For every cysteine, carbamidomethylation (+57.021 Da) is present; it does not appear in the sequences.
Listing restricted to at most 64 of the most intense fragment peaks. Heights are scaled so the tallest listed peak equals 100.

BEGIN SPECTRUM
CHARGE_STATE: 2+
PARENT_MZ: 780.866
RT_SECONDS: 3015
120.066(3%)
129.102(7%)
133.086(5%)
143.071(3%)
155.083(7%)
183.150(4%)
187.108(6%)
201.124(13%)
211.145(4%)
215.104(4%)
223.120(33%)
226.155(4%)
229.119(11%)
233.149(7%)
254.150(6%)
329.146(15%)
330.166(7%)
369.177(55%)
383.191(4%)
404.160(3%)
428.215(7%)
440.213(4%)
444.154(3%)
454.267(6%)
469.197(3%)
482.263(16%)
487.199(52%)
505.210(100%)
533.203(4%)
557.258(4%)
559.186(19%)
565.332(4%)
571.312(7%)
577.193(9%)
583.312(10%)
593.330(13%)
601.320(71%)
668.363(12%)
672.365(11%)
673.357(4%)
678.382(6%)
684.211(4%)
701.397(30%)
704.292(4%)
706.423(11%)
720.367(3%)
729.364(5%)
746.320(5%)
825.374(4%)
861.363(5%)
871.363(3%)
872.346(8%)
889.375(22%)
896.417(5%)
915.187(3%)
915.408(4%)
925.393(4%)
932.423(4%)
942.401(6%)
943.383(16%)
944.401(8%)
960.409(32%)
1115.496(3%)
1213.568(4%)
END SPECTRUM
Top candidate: DVNVEM[Oxidation]NAAPGVDLT, confident
Modified residues: oxidation on M6
Elemental formula: C64H105N17O26S
Calculated mass: 1559.7137 Da
Intensity explained: 44%
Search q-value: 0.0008
From protein: Keratin, type I cytoskeletal 10 (KRT10, P13645)
Precursor neutral mass: 1559.717 Da
Residues the ladder does not order: D1-V2, N7-A8, P10-V12
What each peak is: 120.066 y1 | 187.108 a2 | 215.104 b2 | 233.149 y2 | 254.150 internal PGV | 329.146 b3 | 330.166 y3-H2O | 369.177 internal PGVD | 404.160 internal M[Oxidation]NAA | 428.215 b4 | 482.263 internal PGVDL | 557.258 b5 | 583.312 y6-H2O | 601.320 y6 | 672.365 y7 | 704.292 b6 | 825.374 b8-CH4SO | 871.363 b8-H2O | 872.346 b8-NH3 | 889.375 b8 | 896.417 b9-CH4SO | 942.401 b9-H2O | 943.383 b9-NH3 | 960.409 b9 | 1115.496 y11-H2O | 1213.568 b12

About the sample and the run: Organism of origin: Homo sapiens. Sample conditions: genotype: wild type. Digestion: none; peptides measured without protease treatment. The instrument in this experiment was Orbitrap Exploris 480.